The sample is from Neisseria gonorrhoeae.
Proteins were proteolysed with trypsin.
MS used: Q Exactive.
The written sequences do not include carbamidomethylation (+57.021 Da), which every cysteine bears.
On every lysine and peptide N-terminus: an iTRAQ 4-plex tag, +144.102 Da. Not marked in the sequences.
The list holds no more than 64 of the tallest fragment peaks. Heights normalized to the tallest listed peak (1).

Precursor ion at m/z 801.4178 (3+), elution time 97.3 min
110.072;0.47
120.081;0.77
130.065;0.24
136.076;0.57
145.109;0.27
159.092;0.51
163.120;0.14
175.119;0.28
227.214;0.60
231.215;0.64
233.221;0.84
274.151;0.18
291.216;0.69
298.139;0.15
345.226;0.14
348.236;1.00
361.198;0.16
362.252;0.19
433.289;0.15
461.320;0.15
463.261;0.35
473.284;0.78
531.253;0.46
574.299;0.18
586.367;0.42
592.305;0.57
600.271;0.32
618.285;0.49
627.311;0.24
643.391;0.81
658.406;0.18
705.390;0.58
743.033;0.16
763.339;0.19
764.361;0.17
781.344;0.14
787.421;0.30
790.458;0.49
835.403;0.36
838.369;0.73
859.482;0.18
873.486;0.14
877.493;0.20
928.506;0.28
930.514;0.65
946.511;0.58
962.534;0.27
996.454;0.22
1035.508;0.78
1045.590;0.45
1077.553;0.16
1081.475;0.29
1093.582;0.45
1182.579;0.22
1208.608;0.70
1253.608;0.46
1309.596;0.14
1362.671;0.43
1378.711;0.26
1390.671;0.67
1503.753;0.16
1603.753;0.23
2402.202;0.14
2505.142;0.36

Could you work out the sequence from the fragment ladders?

A precursor at m/z 801.4178 with charge 3+ means a neutral mass of 2401.232 Da.

y-ion series, C-terminus onward, starting at 19.018 (water plus a proton):
y1 291.216: +272.198 = K(+144.10)
y2 348.236: +57.020 = G
y3 463.261: +115.025 = D
y4 592.305: +129.044 = E
y5 705.390: +113.085 = L/I
y? 962.534: +257.144 = perhaps R + T (order unknown)
y? 1077.553: +115.019 = D
y? 1208.608: +131.055 = M
Remaining mass between the last y ion and MH+: 1193.63 = residues not identified by this step

Take a proton (1.007) as the start and read the b series from the N-terminus:
b2 345.226: +344.219 = perhaps L/I + S, or T + V, after taking off the terminal +144.10 (order unknown)
b3 473.284: +128.058 = Q
b4 586.367: +113.083 = L/I
b5 643.391: +57.024 = G
b6 790.458: +147.067 = F
b7 877.493: +87.035 = S

Joining the ladders at b 877.493 and y 1208.608: 317.15 = residues not identified by this step

Partial sequence: {344.219}QLGFS{317.15}MD{257.144}LEDGK. Any L could be I.

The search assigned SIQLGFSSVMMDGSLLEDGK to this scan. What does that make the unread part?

344.219 = (itraq4)-SI (calculated 344.218)
317.15 = SVM (calculated 317.141)
257.144 = GSL (calculated 257.138)
Its calculated mass is 2401.211 Da, and the precursor gives 2401.232.

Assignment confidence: 0.90
Assignments: 291.216 y1 +K | 348.236 y2 +G | 463.261 y3 +D | 592.305 y4 +E | 705.390 y5 +L | 962.534 y8 +GSL | 1077.553 y9 +D | 1208.608 y10 +M | 345.226 b2 +SI | 473.284 b3 +Q | 586.367 b4 +L | 643.391 b5 +G | 790.458 b6 +F | 877.493 b7 +S | 574.299 y4-H2O | 859.482 b7-H2O | 946.511 b8-H2O | 1045.590 b9-H2O | 120.081 imm F | 145.109 tag ion
Probably mixed in: EAGESYGWGLDYGNTALLWR, charge 3, m/z 801.39; its peaks: 175.119 y1 | 361.198 y2 | 531.253 b4 | 618.285 b5 | 658.406 y5 | 781.344 b6 | 838.369 b7 | 930.514 y8 | 1081.475 b9 | 1093.582 y9 | 1378.711 y12